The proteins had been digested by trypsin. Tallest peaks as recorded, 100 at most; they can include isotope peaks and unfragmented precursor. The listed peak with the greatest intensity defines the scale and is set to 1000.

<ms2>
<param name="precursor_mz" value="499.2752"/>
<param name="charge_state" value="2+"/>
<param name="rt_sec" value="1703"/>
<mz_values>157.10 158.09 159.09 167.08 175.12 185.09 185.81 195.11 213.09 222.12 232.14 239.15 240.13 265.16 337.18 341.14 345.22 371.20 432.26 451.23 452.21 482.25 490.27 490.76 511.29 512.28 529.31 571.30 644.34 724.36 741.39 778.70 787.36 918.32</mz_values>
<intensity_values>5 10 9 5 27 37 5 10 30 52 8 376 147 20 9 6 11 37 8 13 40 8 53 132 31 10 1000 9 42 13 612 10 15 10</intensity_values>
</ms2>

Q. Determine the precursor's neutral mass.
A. 996.536 Da, calculated as (m/z − 1.00728) × 2.

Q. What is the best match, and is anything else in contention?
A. QKPDPSLGR
Conf.: 0.99

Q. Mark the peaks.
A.
m/z 529.31: y5
m/z 741.39: y7
m/z 239.15: b2-H2O
m/z 240.13: b2-NH3
m/z 490.76: prec-NH3^2
m/z 490.27: prec-H2O^2
m/z 644.34: y6
m/z 452.21: b4-NH3
m/z 371.20: y7^2
m/z 185.09: internal-PS
m/z 213.09: internal-PD
m/z 175.12: y1
m/z 265.16: y5^2
m/z 451.23: b4-H2O
m/z 724.36: y7-NH3
m/z 345.22: y3
m/z 158.09: y1-NH3
m/z 512.28: y5-NH3
m/z 337.18: b3-NH3
m/z 232.14: y2
m/z 432.26: y4
m/z 157.10: internal-PS-CO
m/z 167.08: internal-PS-H2O

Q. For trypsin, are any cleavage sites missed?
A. Zero missed sites.

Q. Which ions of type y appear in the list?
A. y1, y2, y3, y4, y5, y6 and y7.

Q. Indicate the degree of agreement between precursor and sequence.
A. The calculated m/z is 499.2749, so the error is +0.6 ppm.

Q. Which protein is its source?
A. GYF domain-containing protein (At1g24300, F4I983), residues 285 to 293 (other genes whose proteins hold it: 3).